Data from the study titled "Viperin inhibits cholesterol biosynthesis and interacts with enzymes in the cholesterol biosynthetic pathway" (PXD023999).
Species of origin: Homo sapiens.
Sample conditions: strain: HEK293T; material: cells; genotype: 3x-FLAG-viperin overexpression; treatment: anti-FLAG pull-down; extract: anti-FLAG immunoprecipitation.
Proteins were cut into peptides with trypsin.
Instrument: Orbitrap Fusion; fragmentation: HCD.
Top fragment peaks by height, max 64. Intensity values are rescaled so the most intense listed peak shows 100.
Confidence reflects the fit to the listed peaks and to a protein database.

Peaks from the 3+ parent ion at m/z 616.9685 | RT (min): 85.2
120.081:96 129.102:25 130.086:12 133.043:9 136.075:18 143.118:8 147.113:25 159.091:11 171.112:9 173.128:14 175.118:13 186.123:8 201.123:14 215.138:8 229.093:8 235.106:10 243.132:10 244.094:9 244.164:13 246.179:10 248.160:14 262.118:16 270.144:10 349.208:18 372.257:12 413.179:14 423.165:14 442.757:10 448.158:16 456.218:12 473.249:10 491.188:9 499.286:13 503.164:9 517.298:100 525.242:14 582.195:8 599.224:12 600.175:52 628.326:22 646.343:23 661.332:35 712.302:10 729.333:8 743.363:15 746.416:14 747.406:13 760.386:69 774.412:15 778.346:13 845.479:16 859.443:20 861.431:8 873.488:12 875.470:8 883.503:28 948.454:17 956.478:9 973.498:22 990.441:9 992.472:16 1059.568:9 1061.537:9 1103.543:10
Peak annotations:
- 147.11: y1 +K
- 248.16: y2 +T
- 349.21: y3 +T
- 517.30: y5 +PA
- 646.34: y6 +E
- 760.39: y7 +N
- 859.44: y8 +V
- 973.50: y9 +N
- 456.22: b4
- 729.33: b6 +C(cam)I
- 990.44: b8 +FN
- 129.10: y1-H2O
- 130.09: y1-NH3
- 499.29: y5-H2O
- 628.33: y6-H2O
- 743.36: y7-NH3
- 956.48: y9-NH3
- 1103.54: y10-NH3
- 599.22: b5-NH3
- 712.30: b6-NH3
- 229.09: int NN
- 244.09: int NE
- 262.12: int FN
- 270.14: int PAT
- 503.16: int NNNC(cam)
- 120.08: imm F
- 133.04: imm C(cam)
Rank 1: INNNC(cam)IFNVNEPATTK
Match confidence: 0.99
Also possible: nothing close
Mods: carbamidomethylation on C5; Monoisotopic mass: 1847.8836 Da; Precursor error: +0.0 ppm; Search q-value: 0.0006; Protein match: Dihydroxyacetone phosphate acyltransferase (GNPAT, O15228); Protein positions: 646-661; Organism: Homo sapiens